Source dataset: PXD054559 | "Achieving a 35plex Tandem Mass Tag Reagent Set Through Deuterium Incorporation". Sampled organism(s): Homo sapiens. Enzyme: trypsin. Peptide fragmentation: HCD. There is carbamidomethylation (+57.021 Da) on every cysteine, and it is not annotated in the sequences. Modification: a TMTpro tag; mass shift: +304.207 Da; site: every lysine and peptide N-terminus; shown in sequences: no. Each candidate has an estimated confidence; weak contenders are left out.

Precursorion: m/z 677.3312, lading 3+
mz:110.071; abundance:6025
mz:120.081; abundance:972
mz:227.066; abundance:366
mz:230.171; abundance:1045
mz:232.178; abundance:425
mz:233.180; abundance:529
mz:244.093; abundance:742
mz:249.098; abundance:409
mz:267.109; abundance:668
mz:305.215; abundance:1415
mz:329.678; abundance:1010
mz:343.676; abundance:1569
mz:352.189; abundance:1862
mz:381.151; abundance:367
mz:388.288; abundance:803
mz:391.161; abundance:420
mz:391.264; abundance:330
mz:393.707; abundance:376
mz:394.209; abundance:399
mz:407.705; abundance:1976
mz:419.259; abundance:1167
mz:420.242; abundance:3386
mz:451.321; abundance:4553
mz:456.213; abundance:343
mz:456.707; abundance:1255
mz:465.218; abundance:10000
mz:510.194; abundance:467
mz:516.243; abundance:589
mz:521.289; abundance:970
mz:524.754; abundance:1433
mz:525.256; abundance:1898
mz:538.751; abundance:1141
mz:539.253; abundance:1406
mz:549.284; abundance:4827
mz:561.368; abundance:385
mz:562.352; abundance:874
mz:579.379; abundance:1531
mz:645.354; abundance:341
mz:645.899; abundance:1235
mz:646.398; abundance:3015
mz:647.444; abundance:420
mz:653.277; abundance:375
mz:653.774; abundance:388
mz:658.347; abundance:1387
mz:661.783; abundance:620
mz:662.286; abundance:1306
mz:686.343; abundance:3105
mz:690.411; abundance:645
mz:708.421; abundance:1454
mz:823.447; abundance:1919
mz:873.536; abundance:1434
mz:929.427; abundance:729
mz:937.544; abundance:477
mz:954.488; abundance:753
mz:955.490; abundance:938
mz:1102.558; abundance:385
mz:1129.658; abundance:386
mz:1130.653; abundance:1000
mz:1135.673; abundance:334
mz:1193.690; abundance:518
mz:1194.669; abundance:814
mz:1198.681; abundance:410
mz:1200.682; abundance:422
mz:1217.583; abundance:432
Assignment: DEHQDFMDEQK
Confidence: 99%
Other candidates: nothing close
Modifications: only the fixed ones; Chemical formula: C74[13C]14H134N18[15N]4O30S; Calculated mass: 2028.9708 Da; Cleavages seen: 10 of 10; From protein: Small ribosomal subunit protein mS33 (MRPS33, Q9Y291); Location: 73-83; Measured neutral mass: 2028.972 Da
Annotated peaks: immonium H 110.071 | immonium F 120.081 | int. QD 244.093 | int. EH-H2O 249.098 | int. EH 267.109 | tag ion 305.215 | b3²⁺ 343.676 | int. HQD 381.151 | int. QDF 391.161 | b4²⁺ 407.705 | b1 420.242 | y1 451.321 | b5-H2O²⁺ 456.213 | b5-NH3²⁺ 456.707 | b5²⁺ 465.218 | int. EHQD 510.194 | a2 521.289 | b6²⁺ 538.751 | b6²⁺ isotope 539.253 | b2 549.284 | y2-H2O 561.368 | y2-NH3 562.352 | y2 579.379 | b8-NH3²⁺ 653.277 | b8-NH3²⁺ isotope 653.774 | a3 658.347 | b8²⁺ 661.783 | b3 686.343 | y3-H2O 690.411 | y3 708.421 | y4 823.447 | b5 929.427 | y5 954.488